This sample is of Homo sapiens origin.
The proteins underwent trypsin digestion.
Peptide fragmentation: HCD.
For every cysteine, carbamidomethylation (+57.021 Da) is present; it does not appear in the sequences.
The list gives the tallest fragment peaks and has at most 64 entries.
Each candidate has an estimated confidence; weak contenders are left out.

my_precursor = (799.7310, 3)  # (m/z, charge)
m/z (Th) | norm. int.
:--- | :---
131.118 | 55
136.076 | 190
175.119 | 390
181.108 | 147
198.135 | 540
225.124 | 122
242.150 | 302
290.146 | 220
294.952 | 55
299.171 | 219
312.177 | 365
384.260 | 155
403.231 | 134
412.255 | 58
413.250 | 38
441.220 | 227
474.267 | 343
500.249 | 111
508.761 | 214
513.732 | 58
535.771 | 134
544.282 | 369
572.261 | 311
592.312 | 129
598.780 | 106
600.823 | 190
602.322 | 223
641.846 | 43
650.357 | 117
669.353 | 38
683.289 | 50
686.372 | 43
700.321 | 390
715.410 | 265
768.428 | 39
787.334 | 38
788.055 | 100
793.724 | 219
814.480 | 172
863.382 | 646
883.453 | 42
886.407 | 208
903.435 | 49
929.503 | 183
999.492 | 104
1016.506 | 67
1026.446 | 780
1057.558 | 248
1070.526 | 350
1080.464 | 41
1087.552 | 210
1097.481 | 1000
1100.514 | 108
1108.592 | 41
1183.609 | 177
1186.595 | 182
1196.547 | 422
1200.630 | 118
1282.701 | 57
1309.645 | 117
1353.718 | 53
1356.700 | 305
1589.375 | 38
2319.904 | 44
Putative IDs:
- (+42.01)-RNEFESVLALVAYYQMEHR (0.90)
Calculated monoisotopic mass: 2396.1583 Da
Precursor mass error: +5.4 ppm
Explained intensity: 54%
Species: Homo sapiens
Residues the ladder does not order: R1-A9
What each peak is: 175.119 -> y1 +R, 312.177 -> y2 +H, 441.220 -> y3 +E, 572.261 -> y4 +M, 700.321 -> y5 +Q, 863.382 -> y6 +Y, 1026.446 -> y7 +Y, 513.732 -> y7²⁺, 1097.481 -> y8 +A, 1196.547 -> y9 +V, 598.780 -> y9²⁺, 1309.645 -> y10 +L, 686.372 -> b12²⁺, 683.289 -> y5-NH3, 1080.464 -> y8-NH3, 787.334 -> b6-H2O, 886.407 -> b7-H2O, 999.492 -> b8-H2O, 500.249 -> b8-H2O²⁺, 1070.526 -> b9-H2O, 535.771 -> b9-H2O²⁺, 1183.609 -> b10-H2O, 592.312 -> b10-H2O²⁺, 641.846 -> b11-H2O²⁺, 1353.718 -> b12-H2O, 793.724 -> parent-H2O³⁺, 136.076 -> Y immonium